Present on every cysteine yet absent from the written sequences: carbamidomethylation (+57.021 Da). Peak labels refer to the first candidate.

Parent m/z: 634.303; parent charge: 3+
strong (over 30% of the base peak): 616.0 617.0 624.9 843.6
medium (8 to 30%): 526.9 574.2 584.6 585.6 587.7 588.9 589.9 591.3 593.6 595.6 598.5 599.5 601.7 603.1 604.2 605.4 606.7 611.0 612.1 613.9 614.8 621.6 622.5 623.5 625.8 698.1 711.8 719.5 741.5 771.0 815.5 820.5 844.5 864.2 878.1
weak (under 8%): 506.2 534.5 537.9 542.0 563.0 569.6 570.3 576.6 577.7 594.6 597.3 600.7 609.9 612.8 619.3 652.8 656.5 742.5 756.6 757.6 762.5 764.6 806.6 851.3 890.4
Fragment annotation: [(890.4, "y8"), (587.7, "y10^2"), (741.5, "y13^2"), (843.6, "y15^2"), (771.0, "b14^2"), (820.5, "b15^2"), (878.1, "b16^2")]
Possible peptides:
#1 SKGFAHVHFANDNDVDK, 0.98
Chemical formula: C83H121N25O27
Calculated mass: 1899.8864 Da
Intensity explained: 19%
Bond coverage: 7 of 16
Taxon: Chlamydomonas reinhardtii
Neutral mass: 1899.887 Da

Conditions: Sample from Chlamydomonas reinhardtii. The sample: run type: fraction series; material: whole cells; fraction: 50. The digestion used trypsin. Acquired with CID fragmentation. Fragment tolerance: 0.5 m/z.